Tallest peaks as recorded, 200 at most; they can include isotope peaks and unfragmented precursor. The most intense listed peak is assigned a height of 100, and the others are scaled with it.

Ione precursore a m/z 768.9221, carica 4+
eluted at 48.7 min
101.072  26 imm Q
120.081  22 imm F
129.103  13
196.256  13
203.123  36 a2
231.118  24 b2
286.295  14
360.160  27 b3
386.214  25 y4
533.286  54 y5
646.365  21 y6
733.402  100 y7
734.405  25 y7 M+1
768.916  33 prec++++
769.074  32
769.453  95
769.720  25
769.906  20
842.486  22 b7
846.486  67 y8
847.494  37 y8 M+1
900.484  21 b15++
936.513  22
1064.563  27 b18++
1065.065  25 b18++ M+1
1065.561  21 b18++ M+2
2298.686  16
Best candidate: MVELLKQPQYKPMNVAEQVISLFAGT[-18.0106]R, probability 35%; else anything else, probability 65%
Observed mass: 3071.659 Da

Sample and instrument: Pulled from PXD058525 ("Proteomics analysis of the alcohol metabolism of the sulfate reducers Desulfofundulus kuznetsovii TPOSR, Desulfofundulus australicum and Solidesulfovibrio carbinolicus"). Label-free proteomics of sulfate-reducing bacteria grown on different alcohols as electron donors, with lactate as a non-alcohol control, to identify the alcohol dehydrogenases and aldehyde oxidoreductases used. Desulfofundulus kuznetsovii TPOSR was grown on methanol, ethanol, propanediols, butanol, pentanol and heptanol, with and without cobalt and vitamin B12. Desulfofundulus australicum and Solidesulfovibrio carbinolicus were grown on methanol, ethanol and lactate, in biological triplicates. Sample details: material: cells; genotype: wild type; treatment: electron donor: ethanol; dose: 20 mM; medium: sulfate basal medium with cobalt and vitamin B12; time: mid-exponential phase. Protease: trypsin. The peptide ions were fragmented by HCD; the mass spectrometer was Orbitrap Exploris 480.